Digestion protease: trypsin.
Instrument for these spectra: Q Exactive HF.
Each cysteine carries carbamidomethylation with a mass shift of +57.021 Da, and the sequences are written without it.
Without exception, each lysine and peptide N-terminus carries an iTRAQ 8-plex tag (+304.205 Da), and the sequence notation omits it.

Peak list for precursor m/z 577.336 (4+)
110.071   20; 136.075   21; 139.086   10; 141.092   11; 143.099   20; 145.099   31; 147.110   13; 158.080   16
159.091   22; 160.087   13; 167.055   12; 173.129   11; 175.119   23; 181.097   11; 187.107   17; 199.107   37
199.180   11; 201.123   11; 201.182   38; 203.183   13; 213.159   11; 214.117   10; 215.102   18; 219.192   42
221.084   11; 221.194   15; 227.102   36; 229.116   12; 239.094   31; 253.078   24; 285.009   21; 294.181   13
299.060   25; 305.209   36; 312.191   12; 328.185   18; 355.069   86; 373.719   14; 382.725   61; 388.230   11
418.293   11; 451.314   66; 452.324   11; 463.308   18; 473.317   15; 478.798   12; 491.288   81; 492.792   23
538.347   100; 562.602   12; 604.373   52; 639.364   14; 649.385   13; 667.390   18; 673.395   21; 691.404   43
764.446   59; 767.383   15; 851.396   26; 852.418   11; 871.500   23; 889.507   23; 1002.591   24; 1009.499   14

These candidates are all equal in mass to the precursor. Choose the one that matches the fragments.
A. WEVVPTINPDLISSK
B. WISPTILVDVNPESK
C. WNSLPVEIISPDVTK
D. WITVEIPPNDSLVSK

Candidate B.

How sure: 99%
Peak labels: 159.091 imm(W) | 294.181 int(PTI-H2O) | 305.209 cleaved tag | 312.191 int(PTI) | 328.185 int(LVD) | 373.719 y4-H2O++ | 382.725 y4++ | 451.314 y1 | 491.288 b1 | 538.347 y2 | 604.373 b2 | 639.364 int(PTILVD) | 649.385 y3-H2O | 667.390 y3 | 673.395 b3-H2O | 691.404 b3 | 764.446 y4 | 871.500 b5-H2O | 889.507 b5 | 1002.591 b6